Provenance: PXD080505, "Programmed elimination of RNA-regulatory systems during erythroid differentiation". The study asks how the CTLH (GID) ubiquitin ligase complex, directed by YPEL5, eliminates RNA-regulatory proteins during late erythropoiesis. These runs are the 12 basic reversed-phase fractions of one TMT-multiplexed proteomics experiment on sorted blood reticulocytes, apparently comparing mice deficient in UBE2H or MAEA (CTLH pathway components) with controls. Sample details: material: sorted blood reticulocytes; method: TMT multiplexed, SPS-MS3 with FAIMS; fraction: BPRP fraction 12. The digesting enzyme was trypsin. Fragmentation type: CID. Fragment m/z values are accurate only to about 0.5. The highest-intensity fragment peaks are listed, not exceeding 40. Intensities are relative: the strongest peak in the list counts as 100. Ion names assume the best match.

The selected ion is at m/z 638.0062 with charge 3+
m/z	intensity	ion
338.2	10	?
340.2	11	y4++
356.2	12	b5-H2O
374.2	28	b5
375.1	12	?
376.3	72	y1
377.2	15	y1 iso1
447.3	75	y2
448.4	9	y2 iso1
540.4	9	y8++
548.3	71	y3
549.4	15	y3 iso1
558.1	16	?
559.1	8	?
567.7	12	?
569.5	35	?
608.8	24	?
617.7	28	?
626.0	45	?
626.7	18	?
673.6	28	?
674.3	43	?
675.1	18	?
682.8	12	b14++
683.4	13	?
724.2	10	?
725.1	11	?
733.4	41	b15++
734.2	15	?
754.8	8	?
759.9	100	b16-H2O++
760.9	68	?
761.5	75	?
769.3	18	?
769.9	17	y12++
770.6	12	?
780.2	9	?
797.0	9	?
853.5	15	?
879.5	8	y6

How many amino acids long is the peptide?
Number of residues: 17.

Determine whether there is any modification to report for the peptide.
Yes. Modification list: a TMT 6/10/11-plex tag on K17.

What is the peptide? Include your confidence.
STGGAPTFNVTVTMTAK[+229.1629] (confidence 99%)